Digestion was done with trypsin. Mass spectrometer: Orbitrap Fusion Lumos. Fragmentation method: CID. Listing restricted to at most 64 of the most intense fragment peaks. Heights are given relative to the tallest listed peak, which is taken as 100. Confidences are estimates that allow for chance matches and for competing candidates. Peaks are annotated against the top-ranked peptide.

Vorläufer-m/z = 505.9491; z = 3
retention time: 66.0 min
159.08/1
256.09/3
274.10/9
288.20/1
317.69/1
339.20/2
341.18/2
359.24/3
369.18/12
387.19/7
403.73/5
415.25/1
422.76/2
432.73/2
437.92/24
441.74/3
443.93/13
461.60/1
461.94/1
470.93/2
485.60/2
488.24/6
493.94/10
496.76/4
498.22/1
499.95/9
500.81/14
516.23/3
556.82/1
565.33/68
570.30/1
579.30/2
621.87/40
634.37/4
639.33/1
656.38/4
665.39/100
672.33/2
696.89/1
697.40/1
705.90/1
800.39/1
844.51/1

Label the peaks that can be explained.
y2 +LR: 288.20
y3 +A: 359.24
y5 +QF: 634.37
y5^2+: 317.69
y7 +PI: 844.51
y7^2+: 422.76
y8^2+ +R: 500.81
y9^2+ +E: 565.33
y10^2+ +L: 621.87
y11^2+ +S: 665.39
y11^3+: 443.93
b3 +DAS: 274.10
b4 +L: 387.19
b5 +E: 516.23
b6 +R: 672.33
b8^2+ +PI: 441.74
b10^2+ +QF: 579.30
y9-NH3^2+: 556.82
y11-H2O^2+: 656.38
b3-H2O: 256.09
b4-H2O: 369.18
b5-H2O: 498.22
b8-H2O^2+: 432.73
b9-H2O^2+: 496.76
b10-H2O^2+: 570.30
a2: 159.08
p-H2O^3+: 499.95
int PIQ: 339.20

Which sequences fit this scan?
DASLERPIQFALR, very high, 99%